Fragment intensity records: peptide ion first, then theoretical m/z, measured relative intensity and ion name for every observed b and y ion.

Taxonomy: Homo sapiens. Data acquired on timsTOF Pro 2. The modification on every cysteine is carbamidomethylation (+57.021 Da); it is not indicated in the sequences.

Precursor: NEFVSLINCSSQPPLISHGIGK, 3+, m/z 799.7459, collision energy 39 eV
(1594.80, 21) (y15)
(1164.54, 8) (b10)
(1146.66, 18) (y11)
(1018.60, 35) (y10)
(1012.50, 26) (b18^2)
(1004.04, 61) (y19^2)
(954.50, 30) (y18^2)
(921.55, 23) (y9)
(854.45, 33) (y16^2)
(803.43, 31) (b7)
(797.90, 14) (y15^2)
(711.41, 36) (y7)
(598.33, 75) (y6)
(577.26, 18) (b5)
(511.30, 33) (y5)
(509.81, 38) (y10^2)
(490.23, 22) (b4)
(461.28, 47) (y9^2)
(391.16, 100) (b3)
(374.24, 20) (y4)
(244.09, 33) (b2)

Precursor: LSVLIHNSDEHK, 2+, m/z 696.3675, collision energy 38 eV
(1245.62, 30) (b11)
(1191.61, 36) (y10)
(1108.56, 54) (b10)
(1092.54, 71) (y9)
(979.52, 12) (b9)
(979.46, 77) (y8)
(866.38, 100) (y7)
(777.46, 39) (b7)
(729.32, 72) (y6)
(663.42, 35) (b6)
(615.27, 52) (y5)
(528.24, 43) (y4)
(526.36, 74) (b5)
(413.28, 72) (b4)
(413.21, 68) (y3)
(300.19, 54) (b3)
(284.17, 57) (y2)
(201.12, 56) (b2)

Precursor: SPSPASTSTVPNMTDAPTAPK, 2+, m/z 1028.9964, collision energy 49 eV
(1142.55, 64) (y11)
(1045.50, 42) (y10)
(915.44, 50) (b10)
(527.25, 42) (b6)
(513.30, 92) (y5)
(440.21, 100) (b5)

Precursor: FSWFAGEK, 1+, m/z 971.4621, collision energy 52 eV
(825.36, 48) (b7)
(824.39, 75) (y7)
(737.36, 89) (y6)
(639.29, 100) (b5)
(568.26, 72) (b4)
(551.28, 93) (y5)
(421.19, 84) (b3)
(404.21, 94) (y4)
(333.18, 41) (y3)

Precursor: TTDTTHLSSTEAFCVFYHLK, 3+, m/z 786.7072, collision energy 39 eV
(1392.63, 27) (b13)
(1245.56, 13) (b12)
(1174.52, 27) (b11)
(1129.03, 48) (y19^2)
(1113.56, 62) (y8)
(1078.51, 60) (y18^2)
(1045.48, 29) (b10)
(966.49, 38) (y7)
(944.43, 30) (b9)
(919.95, 43) (y15^2)
(857.40, 35) (b8)
(826.37, 33) (b15^2)
(806.46, 57) (y6)
(794.88, 48) (y13^2)
(770.37, 48) (b7)
(707.39, 29) (y5)
(623.28, 55) (b12^2)
(587.76, 66) (b11^2)
(560.32, 35) (y4)
(557.28, 5) (y8^2)
(520.22, 59) (b5)
(483.75, 100) (y7^2)
(429.20, 60) (b8^2)
(419.18, 42) (b4)
(397.26, 59) (y3)
(318.13, 42) (b3)

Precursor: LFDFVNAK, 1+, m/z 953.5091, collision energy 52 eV
(840.43, 25) (y7)
(807.40, 29) (b7)
(693.36, 30) (y6)
(622.32, 23) (b5)
(578.33, 27) (y5)
(523.26, 100) (b4)
(431.26, 42) (y4)
(376.19, 48) (b3)
(332.19, 31) (y3)

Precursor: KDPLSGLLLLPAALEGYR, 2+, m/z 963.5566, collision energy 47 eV
(1472.85, 32) (y14)
(1215.71, 30) (y11)
(876.46, 47) (y8)
(824.49, 36) (b8)
(779.40, 100) (y7)
(708.37, 32) (y6)
(454.27, 55) (b4)